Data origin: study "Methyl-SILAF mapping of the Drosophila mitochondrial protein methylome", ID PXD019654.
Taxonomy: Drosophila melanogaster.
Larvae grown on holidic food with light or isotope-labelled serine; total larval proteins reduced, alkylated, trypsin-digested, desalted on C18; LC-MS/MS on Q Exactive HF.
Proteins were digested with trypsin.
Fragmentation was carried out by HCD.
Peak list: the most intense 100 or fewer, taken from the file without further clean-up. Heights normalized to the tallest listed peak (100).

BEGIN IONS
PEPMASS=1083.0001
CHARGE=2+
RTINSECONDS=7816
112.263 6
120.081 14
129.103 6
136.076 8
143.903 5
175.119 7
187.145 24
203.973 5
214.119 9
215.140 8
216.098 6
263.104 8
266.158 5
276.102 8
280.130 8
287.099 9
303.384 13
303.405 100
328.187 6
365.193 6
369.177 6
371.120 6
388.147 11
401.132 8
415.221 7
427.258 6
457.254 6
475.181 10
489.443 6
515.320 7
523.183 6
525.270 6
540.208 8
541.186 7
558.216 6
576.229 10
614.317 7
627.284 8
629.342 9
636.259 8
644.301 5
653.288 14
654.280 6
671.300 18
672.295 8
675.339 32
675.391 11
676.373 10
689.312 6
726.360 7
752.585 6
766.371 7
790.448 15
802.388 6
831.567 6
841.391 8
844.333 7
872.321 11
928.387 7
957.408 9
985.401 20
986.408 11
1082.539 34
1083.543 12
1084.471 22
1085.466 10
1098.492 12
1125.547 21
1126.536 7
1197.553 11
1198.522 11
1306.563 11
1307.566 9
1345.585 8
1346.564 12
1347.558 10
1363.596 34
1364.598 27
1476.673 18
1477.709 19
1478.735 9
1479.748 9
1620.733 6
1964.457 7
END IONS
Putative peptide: STNGDTLLGGEDFDNHIVNF [90%]
Precursor mass error: +6.8 ppm | Intensity explained: 28% | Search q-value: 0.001 | Observed mass: 2163.986 Da | Residues whose order the peaks leave open: S1-D5, G10-N15, H16-V18, N19-F20
Assignments:
mz,ion
1363.596,y12
1364.598,y12 isotope
1476.673,y13
671.300,b7-H2O
120.081,imm F
1346.564,y12-NH3
388.147,TNGD internal
1306.563,y11
475.181,b5
576.229,b6
1347.558,y12-NH3 isotope
1307.566,y11 isotope
287.099,NGD internal
629.342,y5
280.130,y2
1345.585,y12-H2O
672.295,b7-NH3
263.104,y2-NH3
726.360,y6-NH3
802.388,b8
689.312,b7
558.216,b6-H2O
365.193,NHI internal